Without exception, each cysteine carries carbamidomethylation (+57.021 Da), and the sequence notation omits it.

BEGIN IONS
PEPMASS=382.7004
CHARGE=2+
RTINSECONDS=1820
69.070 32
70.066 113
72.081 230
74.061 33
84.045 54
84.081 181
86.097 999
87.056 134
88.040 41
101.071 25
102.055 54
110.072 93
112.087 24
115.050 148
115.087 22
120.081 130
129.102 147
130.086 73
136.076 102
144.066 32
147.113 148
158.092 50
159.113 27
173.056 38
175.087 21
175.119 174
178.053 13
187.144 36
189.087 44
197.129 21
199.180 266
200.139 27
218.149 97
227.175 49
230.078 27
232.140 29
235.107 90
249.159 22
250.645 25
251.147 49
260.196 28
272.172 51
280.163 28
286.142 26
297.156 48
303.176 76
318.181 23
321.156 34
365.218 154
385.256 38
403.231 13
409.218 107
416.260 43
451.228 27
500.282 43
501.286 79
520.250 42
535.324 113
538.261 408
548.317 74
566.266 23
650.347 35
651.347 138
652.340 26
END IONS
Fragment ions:
| m/z | ion |
|---|---|
| 86.097 | imm(L/I) |
| 84.081 | imm(K-NH3) |
| 365.218 | y3 |
| 115.050 | b2 |
| 147.113 | y1 |
| 129.102 | y1-H2O |
| 87.056 | a2 |
| 120.081 | imm(F) |
| 535.324 | y5 |
| 218.149 | y2 |
| 130.086 | y1-NH3 |
| 88.040 | imm(D) |
| 650.347 | y6 |
| 200.139 | y2-H2O |
| 230.078 | b3 |
| 318.181 | internal GIF |
Peptide call: GGDGIFAK, 99%
Modified residues: none
Formula: C34H53N9O11
Intensity explained: 44%
Cleavages seen: 5 of 7
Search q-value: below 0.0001
Protein: Dipeptide/oligopeptide ABC transporter periplasmic protein (RAM_41245, A0A9R0P5V1)
Organism: Amycolatopsis mediterranei
Neutral mass: 763.386 Da
Stretches of unproven order: G4-I5

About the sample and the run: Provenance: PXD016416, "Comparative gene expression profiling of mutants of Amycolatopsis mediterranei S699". Sample: Amycolatopsis mediterranei S699. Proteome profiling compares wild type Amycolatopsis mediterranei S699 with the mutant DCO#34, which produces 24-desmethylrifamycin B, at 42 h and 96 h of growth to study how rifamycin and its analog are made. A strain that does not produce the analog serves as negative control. Conditions of this sample: material: cells. Cleaved with trypsin. The measurements were made on Q Exactive.